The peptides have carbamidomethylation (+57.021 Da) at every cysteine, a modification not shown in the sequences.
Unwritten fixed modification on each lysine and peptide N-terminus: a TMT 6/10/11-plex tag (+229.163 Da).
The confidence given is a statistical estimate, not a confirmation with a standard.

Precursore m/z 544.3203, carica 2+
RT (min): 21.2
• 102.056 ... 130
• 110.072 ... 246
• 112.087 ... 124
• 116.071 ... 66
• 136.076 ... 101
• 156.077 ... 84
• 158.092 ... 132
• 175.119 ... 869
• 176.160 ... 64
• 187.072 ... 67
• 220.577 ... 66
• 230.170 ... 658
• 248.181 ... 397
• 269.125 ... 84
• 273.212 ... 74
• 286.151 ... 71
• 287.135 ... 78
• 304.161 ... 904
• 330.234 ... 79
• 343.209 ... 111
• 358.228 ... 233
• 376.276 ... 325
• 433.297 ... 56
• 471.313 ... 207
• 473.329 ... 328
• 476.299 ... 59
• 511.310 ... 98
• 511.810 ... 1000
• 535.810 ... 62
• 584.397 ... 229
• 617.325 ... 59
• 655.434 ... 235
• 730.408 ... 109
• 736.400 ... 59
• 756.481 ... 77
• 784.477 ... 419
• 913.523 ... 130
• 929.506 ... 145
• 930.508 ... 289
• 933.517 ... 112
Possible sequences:
* QLLAEER (firm)
Mods: only the fixed ones
Error: +2.2 ppm
Explained intensity: 56%
Order taken from the database: none
Peak annotations:
• 102.056 ... 130 = imm(E)
• 110.072 ... 246 = unassigned
• 112.087 ... 124 = imm(R-NH3)
• 116.071 ... 66 = unassigned
• 136.076 ... 101 = unassigned
• 156.077 ... 84 = unassigned
• 158.092 ... 132 = y1-NH3
• 175.119 ... 869 = y1
• 176.160 ... 64 = unassigned
• 187.072 ... 67 = unassigned
• 220.577 ... 66 = unassigned
• 230.170 ... 658 = cleaved tag
• 248.181 ... 397 = unassigned
• 269.125 ... 84 = unassigned
• 273.212 ... 74 = unassigned
• 286.151 ... 71 = y2-H2O
• 287.135 ... 78 = y2-NH3
• 304.161 ... 904 = y2
• 330.234 ... 79 = a1
• 343.209 ... 111 = unassigned
• 358.228 ... 233 = b1
• 376.276 ... 325 = unassigned
• 433.297 ... 56 = unassigned
• 471.313 ... 207 = b2
• 473.329 ... 328 = unassigned
• 476.299 ... 59 = unassigned
• 511.310 ... 98 = unassigned
• 511.810 ... 1000 = unassigned
• 535.810 ... 62 = parent-NH3 2+
• 584.397 ... 229 = b3
• 617.325 ... 59 = y5
• 655.434 ... 235 = b4
• 730.408 ... 109 = y6
• 736.400 ... 59 = unassigned
• 756.481 ... 77 = a5
• 784.477 ... 419 = b5
• 913.523 ... 130 = b6
• 929.506 ... 145 = unassigned
• 930.508 ... 289 = unassigned
• 933.517 ... 112 = unassigned

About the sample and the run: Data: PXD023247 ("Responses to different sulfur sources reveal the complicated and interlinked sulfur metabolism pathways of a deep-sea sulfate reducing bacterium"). organism=Oceanidesulfovibrio marinus. Sample details: run type: fraction series; strain: CS1; material: cells. Peptides were produced with trypsin as the protease. The instrument in this experiment was Q Exactive Plus; ions were fragmented by HCD.